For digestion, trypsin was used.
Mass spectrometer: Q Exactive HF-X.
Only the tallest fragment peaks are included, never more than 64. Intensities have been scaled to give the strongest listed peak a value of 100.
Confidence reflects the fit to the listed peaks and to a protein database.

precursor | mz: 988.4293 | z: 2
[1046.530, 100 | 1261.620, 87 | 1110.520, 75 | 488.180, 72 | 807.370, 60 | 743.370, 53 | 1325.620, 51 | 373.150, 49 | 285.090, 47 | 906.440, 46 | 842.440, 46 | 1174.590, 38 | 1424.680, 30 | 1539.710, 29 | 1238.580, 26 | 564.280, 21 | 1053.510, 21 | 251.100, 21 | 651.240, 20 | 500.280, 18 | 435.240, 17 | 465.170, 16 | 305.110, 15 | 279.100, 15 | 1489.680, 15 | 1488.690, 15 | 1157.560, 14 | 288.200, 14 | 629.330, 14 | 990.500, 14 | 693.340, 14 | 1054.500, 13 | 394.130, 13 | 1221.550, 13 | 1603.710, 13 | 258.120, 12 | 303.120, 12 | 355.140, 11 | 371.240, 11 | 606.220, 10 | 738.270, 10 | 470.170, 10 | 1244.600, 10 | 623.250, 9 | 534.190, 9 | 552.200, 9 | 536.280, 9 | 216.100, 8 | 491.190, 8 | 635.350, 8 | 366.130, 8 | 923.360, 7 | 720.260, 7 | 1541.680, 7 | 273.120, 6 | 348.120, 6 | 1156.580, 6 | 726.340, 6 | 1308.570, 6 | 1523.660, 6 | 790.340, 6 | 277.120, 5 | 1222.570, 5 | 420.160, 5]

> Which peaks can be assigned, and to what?
216.100 = int(SQ) | 273.120 = int(SQG) | 279.100 = int(DY) | 288.200 = y2 | 348.120 = int(DYS-H2O) | 355.140 = b3-H2O | 366.130 = int(DYS) | 371.240 = y3-CH4SO | 373.150 = b3 | 435.240 = y3 | 470.170 = b4-H2O | 488.180 = b4 | 564.280 = y4 | 623.250 = a5 | 629.330 = y5-CH4SO | 651.240 = b5 | 720.260 = b6-H2O | 738.270 = b6 | 743.370 = y6-CH4SO | 790.340 = y6-NH3 | 807.370 = y6 | 842.440 = y7-CH4SO | 906.440 = y7 | 923.360 = b8 | 1046.530 = y9-CH4SO | 1053.510 = y8 | 1110.520 = y9 | 1174.590 = y10-CH4SO | 1221.550 = y10-NH3 | 1238.580 = y10 | 1261.620 = y11-CH4SO | 1308.570 = y11-NH3 | 1325.620 = y11 | 1424.680 = y12-CH4SO | 1488.690 = y12 | 1539.710 = y13-CH4SO | 1603.710 = y13

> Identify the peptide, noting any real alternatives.
DAWDYSQGFVNEEM(+15.99)IR (high)

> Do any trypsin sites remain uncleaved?
Missed cleavages: none.